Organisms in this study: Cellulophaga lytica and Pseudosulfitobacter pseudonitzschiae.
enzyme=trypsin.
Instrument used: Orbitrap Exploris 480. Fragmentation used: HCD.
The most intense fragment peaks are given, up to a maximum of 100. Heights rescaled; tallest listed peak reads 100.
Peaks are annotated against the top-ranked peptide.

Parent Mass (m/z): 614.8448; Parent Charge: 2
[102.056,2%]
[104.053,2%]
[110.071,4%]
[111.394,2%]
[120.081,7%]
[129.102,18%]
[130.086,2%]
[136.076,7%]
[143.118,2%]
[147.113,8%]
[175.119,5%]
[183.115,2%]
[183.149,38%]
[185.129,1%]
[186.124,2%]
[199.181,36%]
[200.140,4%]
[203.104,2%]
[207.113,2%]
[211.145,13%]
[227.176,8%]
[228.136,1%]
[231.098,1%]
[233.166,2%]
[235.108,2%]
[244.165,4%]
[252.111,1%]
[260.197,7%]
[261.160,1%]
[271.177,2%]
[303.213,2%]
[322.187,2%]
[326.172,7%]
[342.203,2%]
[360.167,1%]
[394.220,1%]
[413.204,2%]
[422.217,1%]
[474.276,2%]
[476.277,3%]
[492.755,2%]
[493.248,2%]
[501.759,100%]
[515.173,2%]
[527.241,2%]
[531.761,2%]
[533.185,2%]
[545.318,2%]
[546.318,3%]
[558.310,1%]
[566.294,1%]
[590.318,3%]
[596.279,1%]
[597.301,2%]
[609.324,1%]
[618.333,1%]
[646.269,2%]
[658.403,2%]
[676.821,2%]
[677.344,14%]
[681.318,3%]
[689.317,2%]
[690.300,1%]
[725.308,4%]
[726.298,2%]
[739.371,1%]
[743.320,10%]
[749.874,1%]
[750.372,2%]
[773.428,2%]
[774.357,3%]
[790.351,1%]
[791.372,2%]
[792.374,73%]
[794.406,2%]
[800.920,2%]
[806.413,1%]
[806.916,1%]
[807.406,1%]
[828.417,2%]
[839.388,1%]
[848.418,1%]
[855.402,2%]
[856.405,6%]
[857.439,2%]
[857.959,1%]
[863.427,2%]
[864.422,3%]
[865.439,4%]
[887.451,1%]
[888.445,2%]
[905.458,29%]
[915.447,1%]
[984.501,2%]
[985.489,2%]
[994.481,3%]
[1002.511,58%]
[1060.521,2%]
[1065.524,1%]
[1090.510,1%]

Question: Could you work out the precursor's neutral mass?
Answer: In daltons, 1227.675, from (m/z − 1.00728) × 2.

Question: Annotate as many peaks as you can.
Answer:
- y1 +K, 147.11
- y2 +I, 260.20
- y4 +SE, 476.28
- y5 +N, 590.32
- y6 +S, 677.34
- y7 +D, 792.37
- y8 +I, 905.46
- y9 +P, 1002.51
- y9(2+), 501.76
- b2 +LI, 227.18
- y1-18, 129.10
- y1-17, 130.09
- y7-18, 774.36
- y8-18, 887.45
- y9-18, 984.50
- y9-17, 985.49
- y9-18(2+), 492.76
- y9-17(2+), 493.25
- a2, 199.18
- int IP-28, 183.15
- int IP, 211.15
- int PID, 326.17
- int PIDS, 413.20
- imm. E, 102.06

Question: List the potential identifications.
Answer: LIPIDSNSEIK - secure

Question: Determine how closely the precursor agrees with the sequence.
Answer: Expected m/z 614.8428; deviation +3.2 ppm.

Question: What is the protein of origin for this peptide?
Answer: Outer membrane lipoprotein carrier protein LolA (Celly_3035, F0RDB0, Cellulophaga lytica), residues 142 to 152.

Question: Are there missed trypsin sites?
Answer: No missed cleavages.

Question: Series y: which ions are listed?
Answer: y1, y2, y4, y5, y6, y7, y8 and y9.